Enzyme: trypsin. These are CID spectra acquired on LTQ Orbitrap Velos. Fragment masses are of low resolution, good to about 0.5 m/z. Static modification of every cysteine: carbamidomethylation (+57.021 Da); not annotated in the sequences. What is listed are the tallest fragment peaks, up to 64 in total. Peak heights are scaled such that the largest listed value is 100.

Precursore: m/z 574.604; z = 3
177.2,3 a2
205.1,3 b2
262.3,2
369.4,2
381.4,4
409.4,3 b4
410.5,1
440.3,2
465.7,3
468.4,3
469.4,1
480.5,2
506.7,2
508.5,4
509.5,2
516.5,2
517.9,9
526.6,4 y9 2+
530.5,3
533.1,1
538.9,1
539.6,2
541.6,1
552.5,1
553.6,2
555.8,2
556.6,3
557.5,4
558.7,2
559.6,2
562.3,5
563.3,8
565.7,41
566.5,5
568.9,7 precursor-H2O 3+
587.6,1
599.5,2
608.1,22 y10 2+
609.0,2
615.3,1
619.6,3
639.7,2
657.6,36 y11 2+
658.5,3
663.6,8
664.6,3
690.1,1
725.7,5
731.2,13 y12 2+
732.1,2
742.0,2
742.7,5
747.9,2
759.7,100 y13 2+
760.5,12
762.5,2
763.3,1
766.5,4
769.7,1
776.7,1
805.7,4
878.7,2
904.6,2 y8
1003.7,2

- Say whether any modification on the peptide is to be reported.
  Yes. What should be reported: a heavy SILAC label on K15.

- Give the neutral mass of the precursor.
  Using (m/z − 1.00728) × 3, the mass is 1720.790 Da.

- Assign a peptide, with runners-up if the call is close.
  - GFGFVYFQNHDAADK[Label:13C(6)] (confident, 99%)

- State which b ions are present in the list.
  b2 and b4.

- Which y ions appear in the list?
  y8, y9, y10, y11, y12 and y13.